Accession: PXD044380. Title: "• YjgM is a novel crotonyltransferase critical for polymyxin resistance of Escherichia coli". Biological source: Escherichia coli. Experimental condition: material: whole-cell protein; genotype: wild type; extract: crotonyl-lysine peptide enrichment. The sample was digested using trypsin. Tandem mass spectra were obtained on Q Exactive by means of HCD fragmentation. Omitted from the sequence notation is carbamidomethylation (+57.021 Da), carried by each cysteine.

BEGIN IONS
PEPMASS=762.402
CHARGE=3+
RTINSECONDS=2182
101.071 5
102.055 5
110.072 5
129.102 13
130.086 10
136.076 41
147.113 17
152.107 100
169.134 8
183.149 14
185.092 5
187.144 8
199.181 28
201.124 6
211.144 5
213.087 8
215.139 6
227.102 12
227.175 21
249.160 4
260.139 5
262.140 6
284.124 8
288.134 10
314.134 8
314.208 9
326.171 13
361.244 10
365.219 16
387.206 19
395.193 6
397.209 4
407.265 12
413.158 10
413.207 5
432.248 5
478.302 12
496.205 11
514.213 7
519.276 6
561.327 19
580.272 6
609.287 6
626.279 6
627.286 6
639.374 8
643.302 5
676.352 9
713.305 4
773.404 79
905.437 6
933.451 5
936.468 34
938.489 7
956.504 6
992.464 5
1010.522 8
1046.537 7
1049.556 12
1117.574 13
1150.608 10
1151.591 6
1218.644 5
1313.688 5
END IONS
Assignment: LLSPEVANDK[Crotonyl]TLYPDAETIK [99%]
Bond coverage: 11 of 19
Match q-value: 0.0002
Neutral mass: 2284.184 Da
Residues the ladder does not order: P4-V6, A7-K10, A16-E17, T18-I19
Peak identities:
  773.404 y7
  136.076 imm. Y
  936.468 y8
  199.181 a2
  227.175 b2
  387.206 y7 2+
  561.327 y5
  147.113 y1
  129.102 y1-H2O
  326.171 int PEV
  1049.556 y9
  227.102 int PE
  1150.608 y10
  361.244 y3
  130.086 y1-NH3
  314.208 b3
  676.352 y6
  314.134 int SPE
  284.124 int PDA
  639.374 b6
  187.144 int TL-CO
  213.087 int PD
  514.213 int PDAET
  395.193 int DK[Crotonyl]T-H2O
  626.279 int PEVAND
  215.139 int TL
  201.124 int LS
  185.092 int SP
  1218.644 b11-H2O
  413.207 int DK[Crotonyl]T
  102.055 imm. E
  397.209 int PEVA